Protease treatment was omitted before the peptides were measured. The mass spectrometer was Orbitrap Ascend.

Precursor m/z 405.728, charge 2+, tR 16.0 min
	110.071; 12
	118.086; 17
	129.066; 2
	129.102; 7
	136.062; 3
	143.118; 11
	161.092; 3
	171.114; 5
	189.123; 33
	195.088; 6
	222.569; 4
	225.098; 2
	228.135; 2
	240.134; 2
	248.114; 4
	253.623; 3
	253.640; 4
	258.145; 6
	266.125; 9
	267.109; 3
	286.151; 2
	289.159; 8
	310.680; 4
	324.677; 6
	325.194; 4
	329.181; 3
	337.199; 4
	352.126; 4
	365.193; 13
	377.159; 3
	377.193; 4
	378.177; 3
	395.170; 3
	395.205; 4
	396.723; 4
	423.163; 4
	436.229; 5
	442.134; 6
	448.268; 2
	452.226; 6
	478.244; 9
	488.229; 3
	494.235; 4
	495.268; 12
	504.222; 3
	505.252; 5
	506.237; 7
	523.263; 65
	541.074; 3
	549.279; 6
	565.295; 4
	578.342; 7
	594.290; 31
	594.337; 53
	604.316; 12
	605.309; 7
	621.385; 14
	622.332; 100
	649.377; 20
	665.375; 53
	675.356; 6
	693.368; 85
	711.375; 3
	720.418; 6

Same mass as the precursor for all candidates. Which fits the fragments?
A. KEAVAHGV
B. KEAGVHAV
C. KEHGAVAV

C (KEHGAVAV).

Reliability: 0.99
Identified fragments: 110.071 = immonium H, 118.086 = y1, 129.066 = int. GA, 171.114 = y2-H2O, 189.123 = y2, 195.088 = int. HG, 228.135 = int. GAV, 240.134 = b2-H2O, 253.623 = b5-NH3^2+, 258.145 = b2, 266.125 = int. HGA, 267.109 = int. EH, 365.193 = int. HGAV, 377.193 = b3-H2O, 378.177 = b3-NH3, 395.170 = int. EHGA, 395.205 = b3, 396.723 = precursor-H2O^2+, 452.226 = b4, 495.268 = a5, 505.252 = b5-H2O, 506.237 = b5-NH3, 523.263 = b5, 594.337 = a6, 604.316 = b6-H2O, 605.309 = b6-NH3, 622.332 = b6, 665.375 = a7, 675.356 = b7-H2O, 693.368 = b7